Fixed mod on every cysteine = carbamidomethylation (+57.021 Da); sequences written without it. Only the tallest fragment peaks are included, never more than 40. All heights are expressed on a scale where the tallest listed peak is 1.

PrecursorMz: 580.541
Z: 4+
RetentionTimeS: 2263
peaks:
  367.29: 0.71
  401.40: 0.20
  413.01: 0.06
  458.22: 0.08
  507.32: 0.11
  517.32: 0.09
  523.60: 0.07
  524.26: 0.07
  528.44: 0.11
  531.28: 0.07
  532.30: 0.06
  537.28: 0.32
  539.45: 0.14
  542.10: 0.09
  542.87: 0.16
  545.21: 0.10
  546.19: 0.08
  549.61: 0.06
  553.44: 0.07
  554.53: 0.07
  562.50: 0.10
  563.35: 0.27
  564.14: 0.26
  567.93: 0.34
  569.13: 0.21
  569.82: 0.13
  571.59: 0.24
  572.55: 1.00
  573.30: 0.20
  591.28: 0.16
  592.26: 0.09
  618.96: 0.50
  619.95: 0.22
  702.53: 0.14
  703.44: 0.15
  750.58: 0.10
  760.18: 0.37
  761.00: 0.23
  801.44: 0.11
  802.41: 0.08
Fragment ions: 401.40 y7++ | 458.22 y8++ | 537.28 b5-NH3 | 554.53 b5 | 591.28 y5 | 618.96 b11++ | 760.18 b14++ | 801.44 y7
Top candidate: KKPEAQPEEQAPANPIEGEEK
Confidence in the match: 90%
Modifications: none | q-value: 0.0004

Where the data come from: Biological source: Magallana gigas. Conditions of this sample: material: gill mitochondria; extract: phosphoprotein-enriched mitochondrial proteins. Proteins were cut into peptides with trypsin. Peptide fragmentation: CID. Low-resolution MS/MS; allow 0.5 m/z on fragment masses.